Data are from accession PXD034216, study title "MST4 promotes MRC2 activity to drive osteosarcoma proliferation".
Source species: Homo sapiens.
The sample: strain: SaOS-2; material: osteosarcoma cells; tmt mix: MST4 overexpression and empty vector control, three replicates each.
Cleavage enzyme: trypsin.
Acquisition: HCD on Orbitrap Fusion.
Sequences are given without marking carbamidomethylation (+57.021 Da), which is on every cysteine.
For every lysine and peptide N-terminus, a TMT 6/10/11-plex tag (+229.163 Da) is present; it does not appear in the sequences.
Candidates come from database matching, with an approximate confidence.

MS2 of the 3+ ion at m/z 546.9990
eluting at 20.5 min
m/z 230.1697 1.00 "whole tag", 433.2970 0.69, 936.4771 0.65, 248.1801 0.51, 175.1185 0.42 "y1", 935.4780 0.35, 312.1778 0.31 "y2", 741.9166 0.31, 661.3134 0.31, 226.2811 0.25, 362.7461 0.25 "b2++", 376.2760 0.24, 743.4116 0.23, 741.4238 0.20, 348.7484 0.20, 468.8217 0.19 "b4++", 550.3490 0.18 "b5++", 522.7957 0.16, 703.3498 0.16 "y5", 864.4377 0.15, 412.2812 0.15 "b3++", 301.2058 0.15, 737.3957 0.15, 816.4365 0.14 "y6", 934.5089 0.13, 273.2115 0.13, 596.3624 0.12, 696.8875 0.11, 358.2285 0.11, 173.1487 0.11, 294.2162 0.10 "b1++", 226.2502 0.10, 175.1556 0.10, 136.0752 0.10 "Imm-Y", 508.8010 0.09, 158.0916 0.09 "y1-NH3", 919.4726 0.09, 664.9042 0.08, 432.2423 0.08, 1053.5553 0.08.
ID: KHVLYVEHR, near certain
Modifications: only the fixed ones | Calculated monoisotopic mass: 1637.9771 Da | Error: -1.2 ppm | Cleavages seen: 7 of 8 | Species: Homo sapiens | Precursor neutral mass: 1637.975 Da